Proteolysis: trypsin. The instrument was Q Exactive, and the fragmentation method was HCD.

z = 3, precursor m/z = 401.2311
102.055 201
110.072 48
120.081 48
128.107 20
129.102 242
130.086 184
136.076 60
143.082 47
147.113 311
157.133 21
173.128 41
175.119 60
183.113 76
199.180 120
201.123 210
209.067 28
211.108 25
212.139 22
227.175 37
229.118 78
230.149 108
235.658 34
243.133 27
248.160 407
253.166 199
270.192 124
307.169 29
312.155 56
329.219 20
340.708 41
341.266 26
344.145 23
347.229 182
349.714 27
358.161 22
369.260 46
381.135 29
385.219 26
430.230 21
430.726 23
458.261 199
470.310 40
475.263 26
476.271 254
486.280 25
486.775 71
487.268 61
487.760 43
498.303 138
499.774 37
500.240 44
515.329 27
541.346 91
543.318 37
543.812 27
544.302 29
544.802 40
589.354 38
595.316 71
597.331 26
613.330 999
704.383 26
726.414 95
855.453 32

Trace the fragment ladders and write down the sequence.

Neutral precursor mass: 1200.671 Da, from m/z 401.2311 at charge 3+.

y series from the C-terminal end, starting value H2O + H+ (19.018):
y1 147.113: +128.095 = K
y2 248.160: +101.047 = T
y3 347.229: +99.069 = V
y4 476.271: +129.042 = E
y5 589.354: +113.083 = L/I
y6 704.383: +115.029 = D
Beyond the last y ion, up to the whole peptide (MH+): 497.30 = a gap (residues unknown)

The b series goes from the N-terminus, and its starting value is a proton (1.007):
b2 270.192: +269.185 = a gap (could be L/I + R, in either order)
b3 369.260: +99.068 = V
b4 498.303: +129.043 = E
b5 613.330: +115.027 = D
b6 726.414: +113.084 = L/I
b7 855.453: +129.039 = E
Delta (MH+ - H2O - last b): 328.22 = a gap (residues unknown)

Result: (269.185 Da)VEDLEVTK, incomplete where a mass is shown. Mass does not tell L from I, so L stands for either.

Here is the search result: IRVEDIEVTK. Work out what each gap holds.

Gap 269.185 -> IR (269.185)
Total: 1200.671 Da calculated, 1200.671 Da from the precursor.

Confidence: 99%
Annotated peaks:
| m/z | ion |
|---|---|
| 102.055 | E immonium |
| 129.102 | y1-H2O |
| 130.086 | y1-NH3 |
| 147.113 | y1 |
| 173.128 | internal-VT-CO |
| 183.113 | internal-VT-H2O |
| 201.123 | internal-VT |
| 211.108 | internal-VE-H2O |
| 229.118 | internal-VE |
| 230.149 | y2-H2O |
| 243.133 | internal-IE |
| 248.160 | y2 |
| 253.166 | b2-NH3 |
| 270.192 | b2 |
| 307.169 | b5++ |
| 329.219 | y3-H2O |
| 341.266 | a3 |
| 344.145 | internal-VED |
| 347.229 | y3 |
| 358.161 | internal-EDI |
| 369.260 | b3 |
| 385.219 | internal-RVE |
| 458.261 | y4-H2O |
| 470.310 | a4 |
| 476.271 | y4 |
| 498.303 | b4 |
| 544.802 | y9++ |
| 589.354 | y5 |
| 595.316 | b5-H2O |
| 613.330 | b5 |
| 704.383 | y6 |
| 726.414 | b6 |
| 855.453 | b7 |